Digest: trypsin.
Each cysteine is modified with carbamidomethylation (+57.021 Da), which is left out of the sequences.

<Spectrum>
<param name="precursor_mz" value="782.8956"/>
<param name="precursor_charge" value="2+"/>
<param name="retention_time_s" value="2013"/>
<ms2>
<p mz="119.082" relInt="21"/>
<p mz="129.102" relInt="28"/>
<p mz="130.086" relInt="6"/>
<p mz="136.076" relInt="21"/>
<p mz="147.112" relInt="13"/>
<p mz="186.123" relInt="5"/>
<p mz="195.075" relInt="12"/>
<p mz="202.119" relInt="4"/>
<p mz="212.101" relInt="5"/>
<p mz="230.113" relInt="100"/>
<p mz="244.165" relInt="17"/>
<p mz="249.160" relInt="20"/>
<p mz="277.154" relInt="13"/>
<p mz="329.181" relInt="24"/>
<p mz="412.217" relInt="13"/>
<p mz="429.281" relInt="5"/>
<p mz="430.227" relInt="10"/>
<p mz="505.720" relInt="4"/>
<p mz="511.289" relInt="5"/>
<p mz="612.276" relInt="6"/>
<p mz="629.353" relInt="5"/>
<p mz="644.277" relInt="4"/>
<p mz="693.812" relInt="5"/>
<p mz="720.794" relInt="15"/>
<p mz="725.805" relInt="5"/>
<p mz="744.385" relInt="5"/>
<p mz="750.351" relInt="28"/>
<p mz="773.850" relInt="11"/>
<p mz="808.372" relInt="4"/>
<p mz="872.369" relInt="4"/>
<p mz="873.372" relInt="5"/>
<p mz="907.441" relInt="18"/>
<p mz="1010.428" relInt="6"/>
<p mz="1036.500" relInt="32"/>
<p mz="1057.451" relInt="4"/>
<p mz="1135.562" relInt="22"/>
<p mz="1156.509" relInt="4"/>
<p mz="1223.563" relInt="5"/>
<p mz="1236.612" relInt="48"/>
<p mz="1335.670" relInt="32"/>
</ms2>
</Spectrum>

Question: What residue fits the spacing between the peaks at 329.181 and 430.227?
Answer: Measured gap 101.046 versus residue mass 101.048: a match to threonine (T).

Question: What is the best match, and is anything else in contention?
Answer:
  TQVTVEYDEAGKPK (prob. 99%)

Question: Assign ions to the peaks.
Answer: y1 (147.112), y2 (244.165), y4 (429.281), y6 (629.353), y7 (744.385), y8 (907.441), y9 (1036.500), y10 (1135.562), y11 (1236.612), y12 (1335.670), b2 (230.113), b3 (329.181), b4 (430.227), y1-H2O (129.102), y1-NH3 (130.086), b2-H2O (212.101), b4-H2O (412.217), b5-H2O (511.289), a2 (202.119), GK internal (186.123), imm. Y (136.076)